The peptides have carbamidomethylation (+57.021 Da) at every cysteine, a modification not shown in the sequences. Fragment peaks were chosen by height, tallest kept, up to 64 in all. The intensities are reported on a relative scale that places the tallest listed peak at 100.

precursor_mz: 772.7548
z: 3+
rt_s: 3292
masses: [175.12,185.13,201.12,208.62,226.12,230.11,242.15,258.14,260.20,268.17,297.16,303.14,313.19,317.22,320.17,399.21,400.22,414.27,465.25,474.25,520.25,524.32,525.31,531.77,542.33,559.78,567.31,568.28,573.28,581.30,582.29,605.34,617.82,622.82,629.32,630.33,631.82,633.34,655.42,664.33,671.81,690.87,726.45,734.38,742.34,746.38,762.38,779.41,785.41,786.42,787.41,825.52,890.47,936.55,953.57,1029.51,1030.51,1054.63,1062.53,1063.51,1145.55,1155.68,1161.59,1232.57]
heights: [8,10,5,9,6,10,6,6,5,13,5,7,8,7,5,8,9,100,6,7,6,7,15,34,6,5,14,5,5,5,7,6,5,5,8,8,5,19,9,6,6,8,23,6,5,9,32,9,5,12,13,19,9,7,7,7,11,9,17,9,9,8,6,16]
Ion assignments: internal AL = 185.13, internal VT = 201.12, internal QP = 226.12, internal TQ = 230.11, internal LQ = 242.15, internal EK = 258.14, y2 = 260.20, internal PGL = 268.17, b2-NH3 = 303.14, internal ALQ = 313.19, y3 = 317.22, b2 = 320.17, y4 = 414.27, b8-H2O++ = 465.25, b8++ = 474.25, b4 = 520.25, y5-NH3 = 525.31, b9++ = 531.77, y5 = 542.33, b10++ = 581.30, a5 = 605.34, b11-H2O++ = 622.82, b11++ = 631.82, b5 = 633.34, y6 = 655.42, y7 = 726.45, a6 = 734.38, b13++ = 746.38, b6 = 762.38, b14-NH3++ = 787.41, y8 = 825.52, b7 = 890.47, y9-NH3 = 936.55, y9 = 953.57, y10 = 1054.63, b9 = 1062.53, y11 = 1155.68, b10 = 1161.59
Peptide: YREALEKGDVTTQVALQPGLK - 0.99
Mass error: -2.6 ppm
Share of listed intensity explained: 70%
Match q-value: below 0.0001
From protein: Superoxide dismutase (SOD2, A0ABI7Z3P6)
Position in protein: 69-89
Taxon: Felis catus
Order not shown by the fragments: Y1-R2, E3-A4, L20-K21

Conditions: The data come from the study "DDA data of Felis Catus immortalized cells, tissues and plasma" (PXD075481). Sample species: Felis catus. The protein sample was treated with trypsin for digestion. Instrument = Q Exactive HF; fragmentation = HCD.